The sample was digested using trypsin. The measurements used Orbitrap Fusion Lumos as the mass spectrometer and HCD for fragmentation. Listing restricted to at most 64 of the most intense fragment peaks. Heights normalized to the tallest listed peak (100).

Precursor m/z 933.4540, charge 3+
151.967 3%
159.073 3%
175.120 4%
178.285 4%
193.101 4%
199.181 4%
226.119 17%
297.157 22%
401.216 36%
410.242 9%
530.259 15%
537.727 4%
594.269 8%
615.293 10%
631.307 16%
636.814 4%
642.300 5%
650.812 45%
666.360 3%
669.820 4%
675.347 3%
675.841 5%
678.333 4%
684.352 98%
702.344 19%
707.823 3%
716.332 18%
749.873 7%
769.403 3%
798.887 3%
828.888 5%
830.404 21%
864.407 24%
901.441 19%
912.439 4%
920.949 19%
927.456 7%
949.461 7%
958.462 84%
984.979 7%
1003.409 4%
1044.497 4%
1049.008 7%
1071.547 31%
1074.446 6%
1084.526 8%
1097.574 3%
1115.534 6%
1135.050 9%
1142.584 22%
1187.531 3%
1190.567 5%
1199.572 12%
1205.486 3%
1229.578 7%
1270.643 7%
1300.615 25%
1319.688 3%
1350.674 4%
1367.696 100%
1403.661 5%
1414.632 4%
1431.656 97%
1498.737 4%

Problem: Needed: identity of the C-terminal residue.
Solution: Arginine (R)

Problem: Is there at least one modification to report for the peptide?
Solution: No, nothing to report.

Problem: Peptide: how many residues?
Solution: The peptide is 27 residues long.

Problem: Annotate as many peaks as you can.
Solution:
175.120,y_1 +R
401.216,y_3 +PE
530.259,y_4 +E
631.307,y_5 +T
702.344,y_6 +A
830.404,y_7 +Q
901.441,y_8 +A
958.462,y_9 +G
1071.547,y_10 +L
1142.584,y_11 +A
1270.643,y_12 +Q
1367.696,y_13 +P
684.352,y_13^2
1498.737,y_14 +M
749.873,y_14^2
769.403,b_7
1044.497,b_10 +GSM
1115.534,b_11 +A
1229.578,b_12 +N
615.293,b_12^2
1300.615,b_13 +A
650.812,b_13^2
1431.656,b_14 +M
716.332,b_14^2
828.888,b_16^2 +PQ
864.407,b_17^2 +A
920.949,b_18^2 +L
949.461,b_19^2 +G
984.979,b_20^2 +A
1049.008,b_21^2 +Q
1084.526,b_22^2 +A
1135.050,b_23^2 +T
1199.572,b_24^2 +E
1350.674,y_13-NH3
675.347,y_13-H2O^2
675.841,y_13-NH3^2
642.300,b_13-NH3^2
1414.632,b_14-NH3
707.823,b_14-NH3^2
912.439,b_18-NH3^2
1190.567,b_24-H2O^2
199.181,a_2
1403.661,a_14
927.456,precursor-H2O^3
226.119,internal-PQ
297.157,internal-PQA
410.242,internal-PQAL

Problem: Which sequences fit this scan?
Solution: LLGSFNHGSMANAMPQALGAQATEPER [near certain, 99%]

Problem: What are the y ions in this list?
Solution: y1, y3, y4, y5, y6, y7, y8, y9, y10, y11, y12, y13 and y14.